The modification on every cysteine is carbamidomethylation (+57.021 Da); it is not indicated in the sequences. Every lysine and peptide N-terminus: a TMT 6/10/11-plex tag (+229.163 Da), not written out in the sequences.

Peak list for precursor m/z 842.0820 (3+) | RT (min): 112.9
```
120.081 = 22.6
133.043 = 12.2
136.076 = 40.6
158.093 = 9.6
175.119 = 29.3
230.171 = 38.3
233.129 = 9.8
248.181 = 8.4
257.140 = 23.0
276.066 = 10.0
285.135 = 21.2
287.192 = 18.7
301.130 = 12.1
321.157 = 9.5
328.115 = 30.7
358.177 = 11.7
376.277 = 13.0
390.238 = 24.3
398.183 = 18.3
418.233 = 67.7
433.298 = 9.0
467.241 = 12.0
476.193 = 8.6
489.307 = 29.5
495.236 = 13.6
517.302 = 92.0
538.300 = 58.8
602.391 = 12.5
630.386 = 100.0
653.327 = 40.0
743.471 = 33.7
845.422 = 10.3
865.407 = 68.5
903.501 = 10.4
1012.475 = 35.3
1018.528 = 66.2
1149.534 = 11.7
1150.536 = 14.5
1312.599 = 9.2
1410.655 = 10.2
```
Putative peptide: GMVLLCDPPYHFPDDLSYR (0.99)
Mods: only the fixed ones
Molecular formula: C112[13C]4H171N26[15N]O32S2
Calculated monoisotopic mass: 2523.2129 Da
Intensity explained: 92%
Source protein: Contactin-1 (Cntn1, P12960)
Protein positions: 153-171
Organism: Mus musculus
Fragment ions: 175.119 -> y1, 538.300 -> y4, 653.327 -> y5, 865.407 -> y7, 1012.475 -> y8, 1149.534 -> y9, 1312.599 -> y10, 287.192 -> b1, 418.233 -> b2, 517.302 -> b3, 630.386 -> b4, 743.471 -> b5, 903.501 -> b6, 1018.528 -> b7, 158.093 -> y1-NH3, 321.157 -> y2-NH3, 390.238 -> a2, 489.307 -> a3, 602.391 -> a4, 257.140 -> internal HF-CO, 276.066 -> internal CD, 285.135 -> internal HF, 301.130 -> internal YH, 328.115 -> internal PDD, 358.177 -> internal PPY, 398.183 -> internal PYH, 495.236 -> internal PPYH, 120.081 -> imm F, 133.043 -> imm C(cam), 136.076 -> imm Y, 230.171 -> tag ion, 1150.536 -> y9 13C

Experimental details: Sample source (organism): Mus musculus. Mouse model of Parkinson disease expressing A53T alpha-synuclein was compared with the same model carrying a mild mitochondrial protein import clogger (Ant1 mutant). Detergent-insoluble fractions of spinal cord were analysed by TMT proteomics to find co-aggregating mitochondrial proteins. Conditions of this sample: material: spinal cord, Triton X-100 insoluble fraction; extract: 0.5% Triton X-100 insoluble fraction. For digestion, trypsin was used. What were the spectra measured on? Orbitrap Fusion Lumos.